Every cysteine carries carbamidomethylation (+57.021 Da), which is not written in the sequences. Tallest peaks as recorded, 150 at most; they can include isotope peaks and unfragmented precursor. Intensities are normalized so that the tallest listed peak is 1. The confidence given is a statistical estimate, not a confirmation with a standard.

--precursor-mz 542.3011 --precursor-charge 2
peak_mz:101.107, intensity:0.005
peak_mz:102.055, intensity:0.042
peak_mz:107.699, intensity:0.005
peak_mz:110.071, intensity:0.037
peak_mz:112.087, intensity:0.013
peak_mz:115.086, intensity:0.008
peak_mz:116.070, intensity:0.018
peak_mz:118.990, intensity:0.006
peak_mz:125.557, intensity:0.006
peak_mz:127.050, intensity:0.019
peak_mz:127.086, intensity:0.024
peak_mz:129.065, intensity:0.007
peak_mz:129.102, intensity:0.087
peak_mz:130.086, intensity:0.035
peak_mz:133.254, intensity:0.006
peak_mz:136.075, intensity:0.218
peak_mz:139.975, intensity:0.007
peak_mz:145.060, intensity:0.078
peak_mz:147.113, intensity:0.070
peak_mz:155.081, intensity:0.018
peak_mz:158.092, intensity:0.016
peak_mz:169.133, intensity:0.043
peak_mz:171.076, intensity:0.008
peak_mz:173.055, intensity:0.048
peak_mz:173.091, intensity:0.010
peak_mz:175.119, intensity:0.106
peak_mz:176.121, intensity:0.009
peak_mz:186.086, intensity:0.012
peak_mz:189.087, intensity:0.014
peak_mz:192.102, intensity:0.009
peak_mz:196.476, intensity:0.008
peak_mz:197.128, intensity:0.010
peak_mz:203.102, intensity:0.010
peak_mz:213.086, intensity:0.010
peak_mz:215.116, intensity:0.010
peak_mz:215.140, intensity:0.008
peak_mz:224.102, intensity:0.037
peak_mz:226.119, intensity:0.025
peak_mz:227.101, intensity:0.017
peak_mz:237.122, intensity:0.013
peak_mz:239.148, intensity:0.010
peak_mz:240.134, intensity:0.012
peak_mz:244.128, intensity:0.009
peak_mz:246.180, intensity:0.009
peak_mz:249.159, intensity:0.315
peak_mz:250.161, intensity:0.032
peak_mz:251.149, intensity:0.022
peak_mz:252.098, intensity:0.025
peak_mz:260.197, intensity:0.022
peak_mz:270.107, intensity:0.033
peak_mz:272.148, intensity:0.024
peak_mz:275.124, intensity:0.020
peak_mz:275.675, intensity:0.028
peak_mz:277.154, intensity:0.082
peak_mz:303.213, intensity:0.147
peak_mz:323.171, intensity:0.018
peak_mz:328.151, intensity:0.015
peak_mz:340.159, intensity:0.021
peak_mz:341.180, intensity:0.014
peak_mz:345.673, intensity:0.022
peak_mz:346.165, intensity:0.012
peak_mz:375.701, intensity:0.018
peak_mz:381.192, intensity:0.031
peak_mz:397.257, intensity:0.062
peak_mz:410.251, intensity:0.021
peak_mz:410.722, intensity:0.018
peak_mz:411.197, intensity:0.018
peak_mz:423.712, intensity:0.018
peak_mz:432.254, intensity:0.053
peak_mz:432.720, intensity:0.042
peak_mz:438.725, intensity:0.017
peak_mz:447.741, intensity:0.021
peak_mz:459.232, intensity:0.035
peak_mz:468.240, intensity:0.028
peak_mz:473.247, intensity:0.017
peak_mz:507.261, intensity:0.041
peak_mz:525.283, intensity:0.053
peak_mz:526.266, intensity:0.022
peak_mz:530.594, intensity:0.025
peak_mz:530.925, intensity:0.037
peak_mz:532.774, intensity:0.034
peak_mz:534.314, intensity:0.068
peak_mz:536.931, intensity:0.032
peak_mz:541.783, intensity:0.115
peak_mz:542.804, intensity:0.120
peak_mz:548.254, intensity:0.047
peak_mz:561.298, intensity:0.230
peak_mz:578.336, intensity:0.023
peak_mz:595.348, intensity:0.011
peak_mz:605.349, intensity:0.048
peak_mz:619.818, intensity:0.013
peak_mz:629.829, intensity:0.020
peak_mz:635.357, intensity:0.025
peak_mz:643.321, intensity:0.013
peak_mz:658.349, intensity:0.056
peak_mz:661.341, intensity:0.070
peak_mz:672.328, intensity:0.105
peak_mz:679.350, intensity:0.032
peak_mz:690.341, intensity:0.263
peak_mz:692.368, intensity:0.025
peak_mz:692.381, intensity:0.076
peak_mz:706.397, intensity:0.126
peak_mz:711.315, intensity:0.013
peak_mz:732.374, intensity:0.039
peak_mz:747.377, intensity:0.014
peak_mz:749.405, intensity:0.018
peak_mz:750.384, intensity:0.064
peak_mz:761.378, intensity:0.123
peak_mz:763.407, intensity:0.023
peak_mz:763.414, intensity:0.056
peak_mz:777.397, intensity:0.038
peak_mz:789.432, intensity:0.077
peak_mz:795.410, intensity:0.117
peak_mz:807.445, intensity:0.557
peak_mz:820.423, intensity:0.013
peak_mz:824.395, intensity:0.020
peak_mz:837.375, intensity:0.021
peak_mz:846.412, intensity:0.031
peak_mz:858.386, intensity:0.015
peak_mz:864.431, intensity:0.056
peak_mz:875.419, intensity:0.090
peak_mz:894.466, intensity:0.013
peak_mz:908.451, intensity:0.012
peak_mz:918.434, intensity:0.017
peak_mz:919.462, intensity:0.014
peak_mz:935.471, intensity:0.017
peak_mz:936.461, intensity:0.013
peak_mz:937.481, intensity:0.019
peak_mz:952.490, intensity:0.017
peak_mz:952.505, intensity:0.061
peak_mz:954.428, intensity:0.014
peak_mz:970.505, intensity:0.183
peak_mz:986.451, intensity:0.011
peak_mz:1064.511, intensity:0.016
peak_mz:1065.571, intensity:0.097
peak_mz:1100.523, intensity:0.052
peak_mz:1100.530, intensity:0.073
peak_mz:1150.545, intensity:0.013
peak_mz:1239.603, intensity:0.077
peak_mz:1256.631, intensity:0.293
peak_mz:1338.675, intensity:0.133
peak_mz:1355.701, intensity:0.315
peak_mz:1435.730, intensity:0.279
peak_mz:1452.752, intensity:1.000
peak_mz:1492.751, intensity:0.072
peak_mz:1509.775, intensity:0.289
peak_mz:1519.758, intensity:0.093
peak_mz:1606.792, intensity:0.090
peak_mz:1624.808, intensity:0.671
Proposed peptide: LYTTAHHLK (firm, 99%)
PTMs: none | Elemental formula: C50H78N14O13 | Neutral mass: 1082.588 Da | Order not fixed by the main ion series: none
Peak annotations: 101.11 is imm K, 110.07 is imm H, 129.10 is y1-H2O, 130.09 is y1-NH3, 136.08 is imm Y, 147.11 is y1, 249.16 is a2, 250.16 is a2+i, 260.20 is y2, 277.15 is b2, 397.26 is y3, 411.20 is int. TTAH, 534.31 is y4, 605.35 is y5, 706.40 is y6, 789.43 is y7-H2O, 807.45 is y7, 824.40 is b7, 919.46 is b8-H2O, 937.48 is b8, 952.51 is y8-H2O, 970.51 is y8

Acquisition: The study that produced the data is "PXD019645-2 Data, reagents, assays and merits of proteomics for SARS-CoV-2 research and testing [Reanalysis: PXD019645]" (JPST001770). Proteins were subjected to digestion with trypsin. Measured on Orbitrap Fusion Lumos.